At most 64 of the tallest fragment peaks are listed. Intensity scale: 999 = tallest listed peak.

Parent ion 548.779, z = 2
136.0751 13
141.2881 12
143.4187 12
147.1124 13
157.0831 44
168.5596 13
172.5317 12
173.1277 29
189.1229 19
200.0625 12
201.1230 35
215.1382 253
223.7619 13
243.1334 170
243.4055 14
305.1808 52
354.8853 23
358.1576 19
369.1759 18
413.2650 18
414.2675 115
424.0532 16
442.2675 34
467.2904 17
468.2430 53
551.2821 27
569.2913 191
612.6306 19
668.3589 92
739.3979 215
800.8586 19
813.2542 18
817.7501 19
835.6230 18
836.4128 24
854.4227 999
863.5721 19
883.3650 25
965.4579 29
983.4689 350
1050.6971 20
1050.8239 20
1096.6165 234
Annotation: 147.1124 is y1 +K, 305.1808 is y3 +GT, 468.2430 is y4 +Y, 569.2913 is y5 +T, 668.3589 is y6 +V, 739.3979 is y7 +A, 854.4227 is y8 +D, 983.4689 is y9 +E, 243.1334 is b2 +LE, 358.1576 is b3 +D, 551.2821 is y5-H2O, 836.4128 is y8-H2O, 965.4579 is y9-H2O, 215.1382 is a2, 173.1277 is internal VT-CO, 201.1230 is internal VT, 136.0751 is imm Y
Top candidate: LEDAVTYGTK
Posterior probability: 0.99
Mods: none | Molecular formula: C48H77N11O18 | Calculated mass: 1095.5448 Da | Intensity explained: 76% | Cleavages seen: 8 of 9 | Residues whose order the peaks leave open: G8-T9

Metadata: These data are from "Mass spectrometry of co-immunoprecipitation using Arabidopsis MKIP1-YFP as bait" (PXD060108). The sample comes from Arabidopsis thaliana. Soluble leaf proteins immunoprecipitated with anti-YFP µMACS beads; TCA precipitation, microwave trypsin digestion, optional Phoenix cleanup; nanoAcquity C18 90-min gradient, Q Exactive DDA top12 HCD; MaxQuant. Conditions of this sample: strain: Col-0; extract: anti-YFP co-immunoprecipitate. Protein cleavage by trypsin. Note that the instrument was Q Exactive. Note that fragments of known charge are reported as if singly charged.